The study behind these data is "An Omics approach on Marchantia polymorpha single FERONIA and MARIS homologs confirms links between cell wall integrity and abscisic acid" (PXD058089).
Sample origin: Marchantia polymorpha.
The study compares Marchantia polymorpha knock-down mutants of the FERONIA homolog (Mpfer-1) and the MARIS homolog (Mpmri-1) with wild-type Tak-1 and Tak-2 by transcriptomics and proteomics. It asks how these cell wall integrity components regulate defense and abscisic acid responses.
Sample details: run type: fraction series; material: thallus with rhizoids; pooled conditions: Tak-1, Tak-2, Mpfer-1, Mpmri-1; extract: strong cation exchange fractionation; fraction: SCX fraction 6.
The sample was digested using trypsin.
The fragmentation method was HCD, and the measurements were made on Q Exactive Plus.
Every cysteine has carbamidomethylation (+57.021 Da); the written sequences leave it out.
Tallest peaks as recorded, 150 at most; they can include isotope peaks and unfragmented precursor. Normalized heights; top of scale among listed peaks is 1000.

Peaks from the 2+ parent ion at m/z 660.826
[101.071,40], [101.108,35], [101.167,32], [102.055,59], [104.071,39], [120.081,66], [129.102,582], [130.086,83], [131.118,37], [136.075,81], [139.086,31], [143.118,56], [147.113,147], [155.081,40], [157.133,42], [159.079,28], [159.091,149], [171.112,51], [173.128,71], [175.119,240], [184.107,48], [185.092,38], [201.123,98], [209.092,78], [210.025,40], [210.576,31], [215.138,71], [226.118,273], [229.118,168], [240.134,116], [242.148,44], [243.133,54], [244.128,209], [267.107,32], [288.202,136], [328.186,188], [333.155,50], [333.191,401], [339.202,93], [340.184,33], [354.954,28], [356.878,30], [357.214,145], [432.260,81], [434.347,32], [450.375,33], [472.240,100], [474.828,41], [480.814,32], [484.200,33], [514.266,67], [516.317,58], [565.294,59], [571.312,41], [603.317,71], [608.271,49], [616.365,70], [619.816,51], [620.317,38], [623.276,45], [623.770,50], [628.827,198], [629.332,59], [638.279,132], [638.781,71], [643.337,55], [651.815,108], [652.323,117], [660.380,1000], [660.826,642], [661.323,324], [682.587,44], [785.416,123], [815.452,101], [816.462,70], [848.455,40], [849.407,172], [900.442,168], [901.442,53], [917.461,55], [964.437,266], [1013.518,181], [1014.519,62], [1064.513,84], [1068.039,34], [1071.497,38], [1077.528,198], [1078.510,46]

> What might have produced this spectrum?
DKLDGM[Oxidation]EVELR (confidence 0.99)

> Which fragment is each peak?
{"101.108": "immonium K", "102.055": "immonium E", "175.119": "y(1)", "226.118": "b(2)-H2O", "244.128": "b(2)", "288.202": "y(2)", "339.202": "b(3)-H2O", "340.184": "b(3)-NH3", "357.214": "b(3)", "472.240": "b(4)", "516.317": "y(4)", "571.312": "y(10)-CH4SO²⁺", "603.317": "y(10)²⁺", "628.827": "p-CH4SO²⁺", "629.332": "p-CH4SO²⁺ 13C", "651.815": "p-H2O²⁺", "652.323": "p-NH3²⁺", "660.826": "p²⁺", "661.323": "p²⁺ 13C", "785.416": "y(7)-CH4SO", "849.407": "y(7)", "900.442": "y(8)-CH4SO", "901.442": "y(8)-CH4SO 13C", "964.437": "y(8)", "1077.528": "y(9)"}